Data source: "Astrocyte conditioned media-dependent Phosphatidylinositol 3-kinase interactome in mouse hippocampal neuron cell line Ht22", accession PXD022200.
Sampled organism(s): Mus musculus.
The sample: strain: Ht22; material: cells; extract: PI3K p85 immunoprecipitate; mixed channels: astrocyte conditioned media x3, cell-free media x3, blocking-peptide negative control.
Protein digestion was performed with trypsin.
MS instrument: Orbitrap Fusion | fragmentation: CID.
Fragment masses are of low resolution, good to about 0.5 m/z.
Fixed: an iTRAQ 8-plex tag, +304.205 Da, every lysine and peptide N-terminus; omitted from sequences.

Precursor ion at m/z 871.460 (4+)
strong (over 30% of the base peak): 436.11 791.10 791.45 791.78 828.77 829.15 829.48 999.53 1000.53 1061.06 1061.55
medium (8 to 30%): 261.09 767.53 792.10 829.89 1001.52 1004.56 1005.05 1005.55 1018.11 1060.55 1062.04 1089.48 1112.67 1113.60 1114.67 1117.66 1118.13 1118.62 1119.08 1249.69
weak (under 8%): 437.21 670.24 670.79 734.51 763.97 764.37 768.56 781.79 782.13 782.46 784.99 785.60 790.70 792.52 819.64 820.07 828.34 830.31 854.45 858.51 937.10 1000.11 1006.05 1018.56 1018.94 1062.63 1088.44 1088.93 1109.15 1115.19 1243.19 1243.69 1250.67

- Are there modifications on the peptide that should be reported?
  Modifications to report: none.

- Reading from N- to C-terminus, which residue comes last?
  It is arginine (R).

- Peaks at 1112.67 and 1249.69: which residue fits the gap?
  The difference is 137.02, which corresponds to histidine (H), residue mass 137.06.

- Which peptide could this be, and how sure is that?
  FNKEQQNAFYEILHLPNLNEEQR (prob. 0.99)

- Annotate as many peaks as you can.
  b8++ 784.99, b14+++ 791.45, y20+++ or b15+++ 829.15, b9++ 858.51, y8 999.53, b11++ 1004.56, b20+++ 1018.11, b12++ 1061.55, y9 1112.67, y9 isotope 1113.60, b13++ 1117.66, y10 1249.69, y10 isotope 1250.67

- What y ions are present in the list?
  y8, y9 and y10.